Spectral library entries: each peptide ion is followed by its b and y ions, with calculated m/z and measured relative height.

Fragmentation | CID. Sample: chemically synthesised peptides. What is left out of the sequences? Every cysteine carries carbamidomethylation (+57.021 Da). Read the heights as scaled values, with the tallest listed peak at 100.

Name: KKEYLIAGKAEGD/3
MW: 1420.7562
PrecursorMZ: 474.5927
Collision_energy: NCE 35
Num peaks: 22
191.066 2 y2
257.197 1 b2
324.153 16 y7^2+
331.697 9 b5^2+
380.695 15 y8^2+
386.240 2 b3
388.239 46 b6^2+
391.146 1 y4
423.758 27 b7^2+
437.237 2 y9^2+
452.269 4 b8^2+
516.316 2 b9^2+
519.241 4 y5
549.303 4 b4
551.835 2 b10^2+
576.262 55 y6
616.356 10 b11^2+
644.867 9 b12^2+
647.299 100 y7
662.387 20 b5
760.384 11 y8
775.471 8 b6

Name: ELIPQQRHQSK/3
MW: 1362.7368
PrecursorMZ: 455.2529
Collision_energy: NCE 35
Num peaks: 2
504.770 100 y8^2+
561.312 6 y9^2+

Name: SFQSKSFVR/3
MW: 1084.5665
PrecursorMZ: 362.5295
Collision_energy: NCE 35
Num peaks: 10
235.108 20 b2
254.648 2 y4^2+
274.187 4 y2
289.650 4 b5^2+
318.695 2 y5^2+
333.166 5 b6^2+
421.256 4 y3
426.240 100 y7^2+
499.775 7 y8^2+
508.288 11 y4

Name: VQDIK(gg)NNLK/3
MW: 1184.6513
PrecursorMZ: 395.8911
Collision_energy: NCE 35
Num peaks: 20
130.602 1 y2^2+
147.113 11 y1
228.134 23 b2
244.645 4 y4^2+
260.197 9 y2
343.161 32 b3
349.695 21 b5^2+
365.714 52 y5^2+
374.240 34 y3
406.717 2 b6^2+
422.256 47 y6^2+
456.245 21 b4
463.738 6 b7^2+
479.769 100 y7^2+
488.283 48 y4
520.280 10 b8^2+
543.799 34 y8^2+
698.383 2 b5
730.421 6 y5
812.426 2 b6

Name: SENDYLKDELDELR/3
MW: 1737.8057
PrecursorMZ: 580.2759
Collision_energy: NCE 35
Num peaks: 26
217.082 13 b2
288.203 7 y2
323.182 3 y5^2+
417.246 8 y3
445.217 1 y7^2+
446.152 4 b4
483.214 3 b8^2+
509.264 11 y8^2+
532.273 42 y4
547.735 9 b9^2+
565.806 10 y9^2+
604.278 7 b10^2+
609.215 2 b5
645.357 18 y5
647.338 15 y10^2+
661.791 4 b11^2+
704.851 13 y11^2+
722.299 6 b6
726.312 2 b12^2+
761.873 100 y12^2+
774.399 2 y6
826.394 3 y13^2+
850.394 1 b7
889.426 6 y7
965.421 1 b8
1094.464 6 b9

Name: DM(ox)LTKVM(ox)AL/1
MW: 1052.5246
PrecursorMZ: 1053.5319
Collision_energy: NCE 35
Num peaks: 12
350.174 2 y3
376.154 5 b3
449.243 3 y4
477.201 41 b4
577.338 25 y5
605.296 11 b5
678.385 33 y6
704.365 100 b6
791.470 17 y7
851.400 48 b7
922.437 100 b8
938.505 86 y8

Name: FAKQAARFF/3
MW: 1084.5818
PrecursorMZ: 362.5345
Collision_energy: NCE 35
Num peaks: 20
166.086 15 y1
219.113 13 b2
235.132 1 y3^2+
238.137 5 b4^2+
270.650 5 y4^2+
273.655 10 b5^2+
306.169 7 y5^2+
309.174 8 b6^2+
313.155 11 y2
347.208 21 b3
370.198 1 y6^2+
387.224 6 b7^2+
434.245 46 y7^2+
460.759 25 b8^2+
469.256 100 y3
475.266 5 b4
540.293 24 y4
546.303 3 b5
611.330 13 y5
739.389 5 y6